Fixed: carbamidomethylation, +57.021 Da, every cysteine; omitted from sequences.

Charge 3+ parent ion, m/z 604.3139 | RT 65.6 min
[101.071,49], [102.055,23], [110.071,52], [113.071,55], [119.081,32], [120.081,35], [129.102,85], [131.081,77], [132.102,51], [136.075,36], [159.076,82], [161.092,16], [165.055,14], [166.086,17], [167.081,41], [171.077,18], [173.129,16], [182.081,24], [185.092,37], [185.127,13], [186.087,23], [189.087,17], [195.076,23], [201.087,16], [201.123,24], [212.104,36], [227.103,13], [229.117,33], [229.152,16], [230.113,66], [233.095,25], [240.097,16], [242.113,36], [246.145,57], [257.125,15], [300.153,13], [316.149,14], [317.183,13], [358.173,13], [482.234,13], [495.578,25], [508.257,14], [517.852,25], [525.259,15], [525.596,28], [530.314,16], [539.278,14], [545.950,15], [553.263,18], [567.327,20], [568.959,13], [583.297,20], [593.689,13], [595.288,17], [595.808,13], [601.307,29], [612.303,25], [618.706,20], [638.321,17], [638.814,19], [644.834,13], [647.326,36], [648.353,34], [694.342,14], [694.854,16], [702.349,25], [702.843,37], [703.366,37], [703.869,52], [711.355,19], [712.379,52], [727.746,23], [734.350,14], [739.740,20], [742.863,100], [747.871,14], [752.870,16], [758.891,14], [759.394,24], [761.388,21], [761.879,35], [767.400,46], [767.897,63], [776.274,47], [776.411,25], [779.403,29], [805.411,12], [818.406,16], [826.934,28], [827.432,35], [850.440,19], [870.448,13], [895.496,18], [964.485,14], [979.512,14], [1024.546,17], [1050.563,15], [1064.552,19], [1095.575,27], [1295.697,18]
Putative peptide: ASTQQSLAEKEAHLANL
Conf.: firm, 99%
Explained intensity: 38%
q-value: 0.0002
Organism: Homo sapiens
Measured neutral mass: 1809.920 Da
Order not fixed by the main ion series: S6-L7, E11-A12, H13-L14
Matched peaks:
Q immonium 101.071
E immonium 102.055
H immonium 110.071
a2 131.081
y1 132.102
b2 159.076
y2-NH3 229.117
b3-H2O 242.113
y2 246.145
y3-NH3 300.153
y3 317.183
int TQQ 358.173
y10-H2O²⁺ 539.278
y5 567.327
y12²⁺ 648.353
y13-H2O²⁺ 703.366
y13-NH3²⁺ 703.869
y13²⁺ 712.379
b14²⁺ 747.871
y7 767.400
y14-NH3²⁺ 767.897
y14²⁺ 776.411
y15-NH3²⁺ 818.406
y15²⁺ 826.934
y15²⁺ iso1 827.432
y16²⁺ 870.448
y8 895.496
y9 1024.546
y10 1095.575
y12 1295.697

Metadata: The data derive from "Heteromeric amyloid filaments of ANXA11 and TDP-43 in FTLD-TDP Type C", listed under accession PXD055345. Species of origin: Homo sapiens. The enzyme used for digestion was chymotrypsin. Spectra were recorded on Q Exactive Plus using HCD fragmentation.